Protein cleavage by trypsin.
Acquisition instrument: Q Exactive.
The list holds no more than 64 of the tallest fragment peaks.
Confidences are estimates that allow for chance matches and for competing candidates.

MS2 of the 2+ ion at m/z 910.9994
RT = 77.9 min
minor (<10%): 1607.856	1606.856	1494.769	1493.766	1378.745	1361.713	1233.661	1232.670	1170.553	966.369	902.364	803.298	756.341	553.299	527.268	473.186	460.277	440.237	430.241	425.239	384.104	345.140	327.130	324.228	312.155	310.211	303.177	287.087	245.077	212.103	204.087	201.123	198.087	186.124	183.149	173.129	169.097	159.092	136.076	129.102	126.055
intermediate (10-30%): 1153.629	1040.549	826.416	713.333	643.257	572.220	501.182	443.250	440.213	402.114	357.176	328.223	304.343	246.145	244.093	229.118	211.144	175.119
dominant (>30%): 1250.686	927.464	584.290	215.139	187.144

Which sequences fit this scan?
TILDQPLLTLEGSHQR
Match probability: 99%

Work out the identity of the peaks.
175.119,y1 +R
303.177,y2 +Q
440.237,y3 +H
527.268,y4 +S
584.290,y5 +G
713.333,y6 +E
826.416,y7 +L
927.464,y8 +T
1040.549,y9 +L
1153.629,y10 +L
1250.686,y11 +P
1378.745,y12 +Q
1493.766,y13 +D
1606.856,y14 +L
215.139,b2 +TI
328.223,b3 +L
443.250,b4 +D
1232.670,y11-H2O
1233.661,y11-NH3
1361.713,y12-NH3
310.211,b3-H2O
425.239,b4-H2O
553.299,b5-H2O
187.144,a2
183.149,internal-PL-CO
201.123,internal-LD-CO
211.144,internal-PL
229.118,internal-LD
244.093,internal-DQ
324.228,internal-PLL
357.176,internal-LDQ
1494.769,y13 isotope
1607.856,y14 isotope